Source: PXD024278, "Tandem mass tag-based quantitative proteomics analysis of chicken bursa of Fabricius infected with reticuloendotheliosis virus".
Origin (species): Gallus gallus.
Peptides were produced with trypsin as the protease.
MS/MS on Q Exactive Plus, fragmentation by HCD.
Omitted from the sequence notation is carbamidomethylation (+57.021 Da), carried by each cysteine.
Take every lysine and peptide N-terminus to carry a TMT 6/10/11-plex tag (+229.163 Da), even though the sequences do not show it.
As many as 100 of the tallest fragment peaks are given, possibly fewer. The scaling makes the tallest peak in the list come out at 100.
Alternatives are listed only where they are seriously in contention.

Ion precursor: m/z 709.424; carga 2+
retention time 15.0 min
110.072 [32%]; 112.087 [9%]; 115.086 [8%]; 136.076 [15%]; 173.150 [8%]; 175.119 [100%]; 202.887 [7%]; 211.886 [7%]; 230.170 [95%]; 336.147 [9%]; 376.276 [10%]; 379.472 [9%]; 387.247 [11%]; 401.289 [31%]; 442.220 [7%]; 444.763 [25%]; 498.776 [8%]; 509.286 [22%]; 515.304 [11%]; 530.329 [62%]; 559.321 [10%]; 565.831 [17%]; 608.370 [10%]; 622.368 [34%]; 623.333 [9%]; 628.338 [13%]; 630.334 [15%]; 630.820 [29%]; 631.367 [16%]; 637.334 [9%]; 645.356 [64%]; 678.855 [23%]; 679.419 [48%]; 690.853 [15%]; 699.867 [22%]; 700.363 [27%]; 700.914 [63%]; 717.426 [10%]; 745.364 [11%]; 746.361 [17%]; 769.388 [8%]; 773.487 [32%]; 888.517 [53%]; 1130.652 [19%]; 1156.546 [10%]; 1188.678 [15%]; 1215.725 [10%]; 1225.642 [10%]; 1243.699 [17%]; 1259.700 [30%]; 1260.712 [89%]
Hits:
#1 AKDDELLR - 98%
Mods: only the fixed ones
Elemental formula: C56[13C]8H110N14[15N]2O19
Calculated mass: 1416.8342 Da
Explained intensity: 52%
Taxon: Gallus gallus
Neutral mass: 1416.833 Da
Residues whose order the peaks leave open: K2-D3
Labelled peaks:
y1 175.119
y3 401.289
y4 530.329
y5 645.356
y7 2+ 559.321
b3 773.487
b4 888.517
b4 2+ 444.763
b5 2+ 509.286
b6 1130.652
b6 2+ 565.831
b7 2+ 622.368
y5-NH3 628.338
parent-NH3 2+ 700.914
imm. R-NH3 112.087
intact tag 230.170